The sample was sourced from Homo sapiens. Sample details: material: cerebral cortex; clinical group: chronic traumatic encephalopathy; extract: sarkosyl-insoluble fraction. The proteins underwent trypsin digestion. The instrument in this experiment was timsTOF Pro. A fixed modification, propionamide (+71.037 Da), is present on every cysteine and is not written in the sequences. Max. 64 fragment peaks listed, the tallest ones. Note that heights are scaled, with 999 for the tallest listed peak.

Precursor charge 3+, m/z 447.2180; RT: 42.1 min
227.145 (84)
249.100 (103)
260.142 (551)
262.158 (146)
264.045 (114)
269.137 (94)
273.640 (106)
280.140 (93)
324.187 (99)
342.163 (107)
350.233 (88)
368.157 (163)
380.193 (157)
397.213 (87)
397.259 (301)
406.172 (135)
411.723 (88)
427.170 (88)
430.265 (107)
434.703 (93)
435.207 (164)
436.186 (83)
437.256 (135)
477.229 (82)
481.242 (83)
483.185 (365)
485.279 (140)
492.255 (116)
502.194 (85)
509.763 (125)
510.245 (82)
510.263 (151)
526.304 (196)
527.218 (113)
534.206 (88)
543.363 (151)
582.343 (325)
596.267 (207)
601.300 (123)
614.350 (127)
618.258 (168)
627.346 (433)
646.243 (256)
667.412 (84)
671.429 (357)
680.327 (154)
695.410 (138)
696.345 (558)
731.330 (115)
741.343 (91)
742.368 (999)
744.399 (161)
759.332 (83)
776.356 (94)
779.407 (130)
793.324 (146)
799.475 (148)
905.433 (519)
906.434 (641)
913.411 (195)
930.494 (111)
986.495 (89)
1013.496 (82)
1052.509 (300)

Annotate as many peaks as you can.
y3 +HLK at 397.259 | y4 +E at 526.304 | y5 +T at 627.346 | y6 +D at 742.368 | y7 +Y at 905.433 | y8 +F at 1052.509 | b3 +CIF at 435.207 | a2 at 260.142 | int TEH at 368.157 | int EHL at 380.193 | int TEHL at 481.242 | int DTEH at 483.185 | int FYDT at 527.218

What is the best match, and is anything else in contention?
* CIFYDTEHLK - 99%

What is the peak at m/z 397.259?
Peak at m/z 397.259, assigned y3: the last 3 residues (HLK), charge 1+.

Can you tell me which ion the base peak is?
The peak at m/z 742.368 comes from y6, that is, the last 6 residues (DTEHLK), charge 1+.

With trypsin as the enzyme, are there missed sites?
None present.